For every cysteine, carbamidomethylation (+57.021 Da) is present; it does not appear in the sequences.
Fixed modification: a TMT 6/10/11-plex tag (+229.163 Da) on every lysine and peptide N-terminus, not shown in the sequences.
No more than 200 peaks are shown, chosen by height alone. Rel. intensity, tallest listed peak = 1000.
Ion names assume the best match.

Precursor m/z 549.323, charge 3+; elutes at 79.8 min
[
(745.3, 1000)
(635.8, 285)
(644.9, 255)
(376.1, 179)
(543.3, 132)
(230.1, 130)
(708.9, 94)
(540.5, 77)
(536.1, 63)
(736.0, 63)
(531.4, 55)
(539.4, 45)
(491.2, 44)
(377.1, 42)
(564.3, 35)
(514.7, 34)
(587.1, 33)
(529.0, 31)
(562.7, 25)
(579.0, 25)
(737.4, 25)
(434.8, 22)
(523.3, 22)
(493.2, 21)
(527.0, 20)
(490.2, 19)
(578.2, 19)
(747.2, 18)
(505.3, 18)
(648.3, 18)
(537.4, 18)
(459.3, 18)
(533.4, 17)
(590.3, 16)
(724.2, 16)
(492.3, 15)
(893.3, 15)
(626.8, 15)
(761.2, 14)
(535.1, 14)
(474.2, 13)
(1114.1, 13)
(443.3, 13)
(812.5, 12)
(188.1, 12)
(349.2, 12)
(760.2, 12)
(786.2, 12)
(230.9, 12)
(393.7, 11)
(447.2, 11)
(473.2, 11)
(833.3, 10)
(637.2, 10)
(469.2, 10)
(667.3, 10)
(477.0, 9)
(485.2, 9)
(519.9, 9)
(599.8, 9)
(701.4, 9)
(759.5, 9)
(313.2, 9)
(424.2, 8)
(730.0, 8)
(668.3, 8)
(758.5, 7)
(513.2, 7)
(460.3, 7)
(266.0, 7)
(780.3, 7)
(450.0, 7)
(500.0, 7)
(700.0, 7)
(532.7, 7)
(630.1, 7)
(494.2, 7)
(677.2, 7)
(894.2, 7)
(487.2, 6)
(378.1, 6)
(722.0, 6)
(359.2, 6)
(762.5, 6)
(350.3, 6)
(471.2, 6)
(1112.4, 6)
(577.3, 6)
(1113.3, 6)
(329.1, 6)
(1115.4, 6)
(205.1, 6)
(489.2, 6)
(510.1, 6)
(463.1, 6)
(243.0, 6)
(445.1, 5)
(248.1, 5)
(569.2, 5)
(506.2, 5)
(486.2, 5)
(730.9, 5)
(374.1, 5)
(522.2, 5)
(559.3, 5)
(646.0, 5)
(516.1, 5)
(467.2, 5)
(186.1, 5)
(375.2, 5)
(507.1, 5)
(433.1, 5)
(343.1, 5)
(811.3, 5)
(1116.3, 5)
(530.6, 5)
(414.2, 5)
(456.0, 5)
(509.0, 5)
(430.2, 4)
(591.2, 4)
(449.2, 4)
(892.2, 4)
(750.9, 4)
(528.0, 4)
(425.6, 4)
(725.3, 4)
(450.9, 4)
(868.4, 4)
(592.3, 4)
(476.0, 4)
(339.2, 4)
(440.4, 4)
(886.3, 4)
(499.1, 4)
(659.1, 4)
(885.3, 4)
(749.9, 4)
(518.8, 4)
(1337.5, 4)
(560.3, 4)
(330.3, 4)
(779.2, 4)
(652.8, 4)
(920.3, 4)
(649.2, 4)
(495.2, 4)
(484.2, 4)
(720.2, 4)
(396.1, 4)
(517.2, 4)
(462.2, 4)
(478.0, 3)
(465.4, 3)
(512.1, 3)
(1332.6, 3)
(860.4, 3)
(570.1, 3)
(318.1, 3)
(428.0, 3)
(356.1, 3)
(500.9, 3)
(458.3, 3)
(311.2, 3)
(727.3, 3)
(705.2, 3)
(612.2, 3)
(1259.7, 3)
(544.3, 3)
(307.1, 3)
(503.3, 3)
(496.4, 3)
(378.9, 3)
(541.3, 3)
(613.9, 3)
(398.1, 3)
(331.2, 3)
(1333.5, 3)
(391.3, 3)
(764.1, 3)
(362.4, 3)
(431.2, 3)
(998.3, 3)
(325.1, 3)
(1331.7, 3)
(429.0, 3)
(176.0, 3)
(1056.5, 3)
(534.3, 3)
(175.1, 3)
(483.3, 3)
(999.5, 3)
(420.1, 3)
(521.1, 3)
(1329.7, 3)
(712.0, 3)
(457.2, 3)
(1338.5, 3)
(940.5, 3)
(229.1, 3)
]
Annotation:
376.1: y1 +K
579.0: y9^2
635.8: b10^2 or y10^2
543.3: precursor-H2O^3
Candidate peptides:
* FLSAIVSSVDK with a sodium ion in place of a proton (+21.982 Da) (unlocalised) (0.90)
From protein: Ras GTPase-activating-like protein IQGAP1 (IQGAP1, P46940); Protein's organism: Homo sapiens; Observed mass: 1644.947 Da

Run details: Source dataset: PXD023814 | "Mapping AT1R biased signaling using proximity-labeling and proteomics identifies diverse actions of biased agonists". Biological source: Homo sapiens. The sample: material: cells (streptavidin-enriched proximity-labeled proteins); genotype: doxycycline-inducible AT1R-APEX overexpression; extract: biotin-streptavidin enrichment; method: TMT multiplexed labeling, Orbitrap. Protein digestion was performed with trypsin. Fragmentation type: CID. Fragment tolerance: 0.5 m/z.